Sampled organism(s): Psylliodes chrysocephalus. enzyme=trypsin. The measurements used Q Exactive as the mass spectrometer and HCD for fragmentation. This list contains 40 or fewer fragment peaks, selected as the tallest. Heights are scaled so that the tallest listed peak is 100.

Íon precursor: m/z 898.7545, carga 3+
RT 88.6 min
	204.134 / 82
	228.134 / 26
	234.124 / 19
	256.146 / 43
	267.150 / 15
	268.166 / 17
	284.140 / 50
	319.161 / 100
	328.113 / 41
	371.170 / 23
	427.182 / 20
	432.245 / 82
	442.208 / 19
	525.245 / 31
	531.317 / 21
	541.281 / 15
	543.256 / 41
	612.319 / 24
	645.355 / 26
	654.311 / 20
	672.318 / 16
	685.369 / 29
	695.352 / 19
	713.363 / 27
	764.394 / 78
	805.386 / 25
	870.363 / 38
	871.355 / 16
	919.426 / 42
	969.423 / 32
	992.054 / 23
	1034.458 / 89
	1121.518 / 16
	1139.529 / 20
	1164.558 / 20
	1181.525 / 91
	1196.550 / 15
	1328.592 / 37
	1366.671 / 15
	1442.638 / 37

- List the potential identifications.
  GLPWSATPDDVLNFFDNC[Carbamidomethyl]NVLDGK (near certain, 99%)

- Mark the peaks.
  204.134: y2 +GK; 319.161: y3 +D; 432.245: y4 +L; 531.317: y5 +V; 645.355: y6 +N; 805.386: y7 +C[Carbamidomethyl]; 919.426: y8 +N; 1034.458: y9 +D; 1181.525: y10 +F; 1328.592: y11 +F; 1442.638: y12 +N; 268.166: b3 +GLP; 541.281: b5 +WS; 612.319: b6 +A; 713.363: b7 +T; 1139.529: b11; 1366.671: b13 +LN; 695.352: b7-H2O; 1121.518: b11-H2O; 685.369: a7; 228.134: internal LN; 256.146: internal PW-CO; 284.140: internal PW; 328.113: internal PDD; 371.170: internal PWS; 427.182: internal PDDV; 442.208: internal PWSA; 543.256: internal PWSAT; 654.311: internal PDDVLN

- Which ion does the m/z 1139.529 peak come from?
  The identity of the m/z 1139.529 peak is b11: the first 11 residues (GLPWSATPDDV), charge 1+.

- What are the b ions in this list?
  b3, b5, b6, b7, b11 and b13.

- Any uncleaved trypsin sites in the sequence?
  None present.

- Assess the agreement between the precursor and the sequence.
  Error -0.6 ppm vs. calculated m/z 898.7550.